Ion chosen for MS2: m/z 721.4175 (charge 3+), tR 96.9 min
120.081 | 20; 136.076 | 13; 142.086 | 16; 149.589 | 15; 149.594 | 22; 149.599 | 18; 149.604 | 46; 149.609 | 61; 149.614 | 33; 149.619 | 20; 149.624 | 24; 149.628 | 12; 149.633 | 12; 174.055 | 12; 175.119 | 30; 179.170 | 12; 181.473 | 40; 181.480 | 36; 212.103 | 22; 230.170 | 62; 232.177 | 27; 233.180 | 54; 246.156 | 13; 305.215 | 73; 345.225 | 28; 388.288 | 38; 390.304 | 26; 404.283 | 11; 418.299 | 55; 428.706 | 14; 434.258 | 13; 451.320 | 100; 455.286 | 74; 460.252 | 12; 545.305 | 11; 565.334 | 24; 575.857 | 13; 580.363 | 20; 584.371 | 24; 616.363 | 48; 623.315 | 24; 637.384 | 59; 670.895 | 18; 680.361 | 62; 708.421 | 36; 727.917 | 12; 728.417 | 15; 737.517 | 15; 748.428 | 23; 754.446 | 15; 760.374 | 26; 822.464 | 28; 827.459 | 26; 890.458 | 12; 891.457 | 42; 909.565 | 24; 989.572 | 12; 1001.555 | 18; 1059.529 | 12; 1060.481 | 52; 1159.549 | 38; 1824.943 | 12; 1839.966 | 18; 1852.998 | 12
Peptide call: (tmtpro)-K(tmtpro)GDLQW(kyn)NAGEK(tmtpro) - high, 90%
Modified residues: a TMTpro tag on the N-terminus, a TMTpro tag on K1, oxidation to kynurenine on W6 and a TMTpro tag on K11
Elemental formula: C77[13C]21H159N19[15N]6O28
Bond coverage: 8 of 10
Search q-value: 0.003
Measured neutral mass: 2161.231 Da
Fragment annotation:
120.081 | 20 none; 136.076 | 13 none; 142.086 | 16 none; 149.589 | 15 none; 149.594 | 22 none; 149.599 | 18 none; 149.604 | 46 none; 149.609 | 61 none; 149.614 | 33 none; 149.619 | 20 none; 149.624 | 24 none; 149.628 | 12 none; 149.633 | 12 none; 174.055 | 12 none; 175.119 | 30 none; 179.170 | 12 none; 181.473 | 40 none; 181.480 | 36 none; 212.103 | 22 none; 230.170 | 62 none; 232.177 | 27 none; 233.180 | 54 none; 246.156 | 13 none; 305.215 | 73 intact tag; 345.225 | 28 none; 388.288 | 38 none; 390.304 | 26 none; 404.283 | 11 none; 418.299 | 55 none; 428.706 | 14 none; 434.258 | 13 none; 451.320 | 100 y(1); 455.286 | 74 b(3)²⁺; 460.252 | 12 none; 545.305 | 11 none; 565.334 | 24 none; 575.857 | 13 b(5)²⁺; 580.363 | 20 y(2); 584.371 | 24 none; 616.363 | 48 none; 623.315 | 24 none; 637.384 | 59 y(3); 670.895 | 18 b(6)²⁺; 680.361 | 62 none; 708.421 | 36 y(4); 727.917 | 12 b(7)²⁺; 728.417 | 15 b(7)²⁺ M+1; 737.517 | 15 b(1); 748.428 | 23 none; 754.446 | 15 none; 760.374 | 26 none; 822.464 | 28 y(5); 827.459 | 26 none; 890.458 | 12 none; 891.457 | 42 none; 909.565 | 24 b(3); 989.572 | 12 none; 1001.555 | 18 none; 1059.529 | 12 none; 1060.481 | 52 none; 1159.549 | 38 none; 1824.943 | 12 none; 1839.966 | 18 none; 1852.998 | 12 none

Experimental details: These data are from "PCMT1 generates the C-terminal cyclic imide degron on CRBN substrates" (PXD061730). The study covers Homo sapiens and Mus musculus. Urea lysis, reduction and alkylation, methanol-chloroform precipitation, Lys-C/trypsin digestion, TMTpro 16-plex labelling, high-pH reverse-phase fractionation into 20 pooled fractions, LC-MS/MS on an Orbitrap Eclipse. Recorded for this sample: run type: fraction series; material: hippocampus; tmt channels: wild type and Crbn knockout mice (4 each); fraction: 14. The peptides come from proteins digested with trypsin. MS2 spectra: HCD, acquired on Orbitrap Eclipse.